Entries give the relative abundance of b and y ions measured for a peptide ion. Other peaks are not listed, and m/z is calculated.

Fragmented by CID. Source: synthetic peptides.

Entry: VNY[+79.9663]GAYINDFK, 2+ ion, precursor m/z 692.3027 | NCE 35
(214.119, 7) b2;
(294.181, 24) y2;
(409.208, 10) y3;
(457.148, 40) b3;
(514.170, 7) b4;
(523.251, 73) y4;
(585.207, 41) b5;
(636.335, 60) y5;
(642.768, 57) y10++;
(748.270, 20) b6;
(799.398, 100) y6;
(861.354, 24) b7;
(870.436, 15) y7;
(927.457, 72) y8;
(975.397, 7) b8;
(1090.424, 32) b9;
(1170.487, 72) y9;
(1237.493, 7) b10;
(1284.530, 2) y10

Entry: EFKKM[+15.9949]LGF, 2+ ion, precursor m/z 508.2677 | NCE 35
(166.086, 32) y1;
(223.108, 10) y2;
(267.158, 6) b4++;
(277.118, 6) b2;
(336.192, 3) y3;
(370.212, 10) y6++;
(397.217, 1) b6++;
(405.213, 2) b3;
(425.728, 54) b7++;
(443.746, 100) y7++;
(483.227, 3) y4;
(611.322, 26) y5;
(680.344, 2) b5;
(739.417, 20) y6;
(793.428, 2) b6;
(850.449, 46) b7;
(886.486, 11) y7

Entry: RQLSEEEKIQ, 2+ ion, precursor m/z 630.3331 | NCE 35
(260.160, 11) y2;
(285.167, 2) b2;
(388.255, 6) y3;
(398.251, 5) b3;
(485.283, 3) b4;
(500.757, 11) b8++;
(517.298, 7) y4;
(552.283, 1) y9++;
(557.299, 100) b9++;
(614.326, 12) b5;
(646.341, 2) y5;
(743.368, 21) b6;
(872.411, 36) b7;
(1000.506, 48) b8;
(1113.590, 6) b9

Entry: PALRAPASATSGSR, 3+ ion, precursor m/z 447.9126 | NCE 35
(169.097, 14) b2;
(175.119, 6) y1;
(203.606, 2) y4++;
(219.645, 3) b4++;
(254.130, 13) y5++;
(255.163, 3) b5++;
(262.151, 6) y2;
(282.181, 2) b3;
(289.648, 6) y6++;
(303.690, 7) b6++;
(319.172, 32) y3;
(333.164, 6) y7++;
(339.208, 46) b7++;
(368.683, 8) y8++;
(382.724, 38) b8++;
(406.204, 68) y4;
(417.209, 6) y9++;
(418.243, 47) b9++;
(438.282, 34) b4;
(468.767, 34) b10++;
(507.252, 75) y5;
(509.319, 13) b5;
(512.283, 12) b11++;
(530.778, 20) y11++;
(540.793, 22) b12++;
(578.289, 39) y6;
(584.309, 7) b13++;
(587.320, 100) y12++;
(606.372, 3) b6;
(622.839, 49) y13++;
(665.321, 17) y7;
(677.409, 18) b7;
(736.358, 3) y8;
(764.441, 12) b8;
(835.478, 15) b9

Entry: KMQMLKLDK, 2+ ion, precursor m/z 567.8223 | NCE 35
(260.143, 10) b2;
(262.140, 8) y2;
(374.225, 2) y6++;
(437.256, 2) b7++;
(438.255, 1) y7++;
(519.242, 12) b4;
(632.326, 5) b5;
(747.443, 4) y6;
(875.502, 100) y7;
(988.532, 7) b8